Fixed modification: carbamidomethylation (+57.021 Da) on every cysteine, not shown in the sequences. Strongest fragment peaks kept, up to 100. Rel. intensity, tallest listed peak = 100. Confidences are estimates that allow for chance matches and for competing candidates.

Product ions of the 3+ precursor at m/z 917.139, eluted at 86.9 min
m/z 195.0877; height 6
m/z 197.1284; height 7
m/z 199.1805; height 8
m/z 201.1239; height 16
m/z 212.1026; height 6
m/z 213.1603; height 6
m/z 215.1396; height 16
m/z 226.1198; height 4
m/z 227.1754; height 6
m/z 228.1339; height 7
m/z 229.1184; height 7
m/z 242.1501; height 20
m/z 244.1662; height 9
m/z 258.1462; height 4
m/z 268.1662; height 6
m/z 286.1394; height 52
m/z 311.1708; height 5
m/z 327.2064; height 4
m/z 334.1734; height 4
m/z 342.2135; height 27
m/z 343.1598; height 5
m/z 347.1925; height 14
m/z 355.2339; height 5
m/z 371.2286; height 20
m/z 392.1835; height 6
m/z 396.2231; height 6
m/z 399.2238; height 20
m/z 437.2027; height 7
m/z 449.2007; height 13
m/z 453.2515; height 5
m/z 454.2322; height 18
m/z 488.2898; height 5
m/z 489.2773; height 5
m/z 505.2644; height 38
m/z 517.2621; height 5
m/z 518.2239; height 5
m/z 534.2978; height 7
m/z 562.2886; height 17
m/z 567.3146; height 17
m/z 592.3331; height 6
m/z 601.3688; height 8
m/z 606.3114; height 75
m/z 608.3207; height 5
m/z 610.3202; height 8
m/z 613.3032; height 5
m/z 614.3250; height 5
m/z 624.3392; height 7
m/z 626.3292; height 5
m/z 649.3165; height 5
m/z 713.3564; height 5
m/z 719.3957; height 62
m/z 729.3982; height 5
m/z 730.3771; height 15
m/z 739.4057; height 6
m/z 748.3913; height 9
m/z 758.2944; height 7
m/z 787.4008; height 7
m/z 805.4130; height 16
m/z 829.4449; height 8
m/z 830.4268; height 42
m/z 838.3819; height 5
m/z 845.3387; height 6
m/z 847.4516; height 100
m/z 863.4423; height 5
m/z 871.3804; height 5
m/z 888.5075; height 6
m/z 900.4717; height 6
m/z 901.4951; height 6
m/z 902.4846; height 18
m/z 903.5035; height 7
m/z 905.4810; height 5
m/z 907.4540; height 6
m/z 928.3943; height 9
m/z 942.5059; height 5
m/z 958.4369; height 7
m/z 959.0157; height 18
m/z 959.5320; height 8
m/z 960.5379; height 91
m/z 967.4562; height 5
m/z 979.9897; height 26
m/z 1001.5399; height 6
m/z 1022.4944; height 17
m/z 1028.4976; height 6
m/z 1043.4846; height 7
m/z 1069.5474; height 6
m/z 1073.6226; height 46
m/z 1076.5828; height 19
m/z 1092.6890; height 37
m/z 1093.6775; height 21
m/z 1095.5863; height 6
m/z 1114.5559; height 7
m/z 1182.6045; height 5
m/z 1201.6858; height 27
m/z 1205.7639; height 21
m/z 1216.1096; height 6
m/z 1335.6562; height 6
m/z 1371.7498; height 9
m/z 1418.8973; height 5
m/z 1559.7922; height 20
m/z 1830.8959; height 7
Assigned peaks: 347.1925 (y3), 505.2644 (y5), 606.3114 (y6), 719.3957 (y7), 847.4516 (y8), 960.5379 (y9), 1073.6226 (y10), 1201.6858 (y11), 1559.7922 (y14), 1830.8959 (y17), 286.1394 (b3), 399.2238 (b4), 562.2886 (b5), 649.3165 (b6), 748.3913 (b7), 805.4130 (b8), 829.4449 (y8-18), 830.4268 (y8-17), 592.3331 (y11-18^2), 907.4540 (y17-17^2), 730.3771 (b7-18), 787.4008 (b8-18), 900.4717 (b9-18), 258.1462 (a3), 371.2286 (a4), 197.1284 (internal-IT-18), 199.1805 (internal-LI-28), 201.1239 (internal-ID-28), 215.1396 (internal-IT), 227.1754 (internal-LI), 228.1339 (internal-GIG), 229.1184 (internal-ID), 242.1501 (internal-QL), 343.1598 (internal-GIGD), 355.2339 (internal-QLI), 392.1835 (internal-DIY)
Peptide: GIDIYSVGIGDVDDQQLIQITGTAEK via the M+1 peak
Match probability: 0.90
Competing matches: none
Modifications: none | Theoretical neutral mass: 2747.3865 Da | Backbone bonds with an ion: 16 of 25 | Measured neutral mass: 2748.395 Da (M+1 peak) | Order not shown by the fragments: G1-D3, G10-V12, D13-Q15, G22-T23, A24-K26

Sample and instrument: Material from Homo sapiens was analysed. Sample details: material: lung tissue; clinical group: adjacent non-malignant lung tissue; method: nanoLC-MS/MS, Q Exactive Plus, data-dependent, label-free. Digestion of the proteins employed trypsin. The peptide ions were fragmented by HCD.